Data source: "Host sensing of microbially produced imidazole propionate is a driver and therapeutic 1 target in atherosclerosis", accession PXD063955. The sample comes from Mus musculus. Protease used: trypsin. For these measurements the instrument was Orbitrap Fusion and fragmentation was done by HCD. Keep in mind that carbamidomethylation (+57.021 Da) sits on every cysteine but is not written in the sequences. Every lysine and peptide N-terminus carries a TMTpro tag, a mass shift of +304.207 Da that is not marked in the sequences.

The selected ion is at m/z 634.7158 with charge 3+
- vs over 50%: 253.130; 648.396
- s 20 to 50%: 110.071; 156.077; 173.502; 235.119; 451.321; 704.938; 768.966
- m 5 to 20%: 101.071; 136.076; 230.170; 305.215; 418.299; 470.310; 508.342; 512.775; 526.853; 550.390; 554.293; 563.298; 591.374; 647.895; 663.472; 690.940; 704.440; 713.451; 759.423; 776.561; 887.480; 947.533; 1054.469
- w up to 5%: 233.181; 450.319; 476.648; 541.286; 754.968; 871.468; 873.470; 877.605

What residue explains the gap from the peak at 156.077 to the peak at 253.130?
The observed gap, 97.053, agrees with the residue mass of proline (P), 97.053.

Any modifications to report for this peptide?
No modification to report.

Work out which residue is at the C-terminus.
Histidine [H].

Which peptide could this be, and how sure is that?
KTTIENIQLPH
Reliability: 99%
Next best: -

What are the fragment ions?
156.077 -> y1, 253.130 -> y2, 470.310 -> b3^2+, 526.853 -> b4^2+, 591.374 -> b5^2+, 648.396 -> b6^2+, 704.938 -> b7^2+, 768.966 -> b8^2+, 235.119 -> y2-H2O, 101.071 -> imm. Q, 110.071 -> imm. H, 305.215 -> tag ion

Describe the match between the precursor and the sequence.
The calculated value is m/z 634.7150, and the resulting error is +1.3 ppm.

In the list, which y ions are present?
y1 and y2.

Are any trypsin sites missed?
1, namely after K1.